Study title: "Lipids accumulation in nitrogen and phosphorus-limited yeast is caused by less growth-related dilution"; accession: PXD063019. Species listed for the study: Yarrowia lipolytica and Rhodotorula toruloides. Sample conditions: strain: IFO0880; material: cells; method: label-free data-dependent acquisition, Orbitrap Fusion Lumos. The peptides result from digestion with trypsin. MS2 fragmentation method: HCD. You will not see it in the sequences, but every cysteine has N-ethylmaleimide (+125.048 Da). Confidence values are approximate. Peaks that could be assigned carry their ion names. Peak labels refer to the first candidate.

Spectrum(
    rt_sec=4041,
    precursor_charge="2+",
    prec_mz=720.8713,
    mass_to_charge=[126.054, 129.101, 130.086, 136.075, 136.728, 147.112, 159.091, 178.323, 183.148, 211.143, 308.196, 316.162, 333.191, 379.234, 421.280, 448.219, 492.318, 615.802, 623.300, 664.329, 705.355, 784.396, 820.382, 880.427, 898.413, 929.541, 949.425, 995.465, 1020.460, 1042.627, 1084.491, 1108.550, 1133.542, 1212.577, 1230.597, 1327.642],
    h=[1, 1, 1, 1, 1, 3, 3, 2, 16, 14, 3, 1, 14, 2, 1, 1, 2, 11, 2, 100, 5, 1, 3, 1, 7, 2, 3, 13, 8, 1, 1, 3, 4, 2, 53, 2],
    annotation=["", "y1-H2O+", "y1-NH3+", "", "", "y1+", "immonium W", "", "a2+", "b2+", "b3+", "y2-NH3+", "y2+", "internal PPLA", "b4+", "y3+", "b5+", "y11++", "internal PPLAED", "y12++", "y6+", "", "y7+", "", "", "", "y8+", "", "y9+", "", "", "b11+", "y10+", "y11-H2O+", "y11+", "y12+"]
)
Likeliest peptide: IPPLAEDGSLDWK
Confidence in the match: 99%
Also possible: none
Formula: C66H101N15O21
Theoretical neutral mass: 1439.7296 Da
Precursor error: -1.1 ppm
Explained intensity: 89%
Bonds covered: 10 of 12
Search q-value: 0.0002
Precursor neutral mass: 1439.728 Da
Order not fixed by the main ion series: G8-L10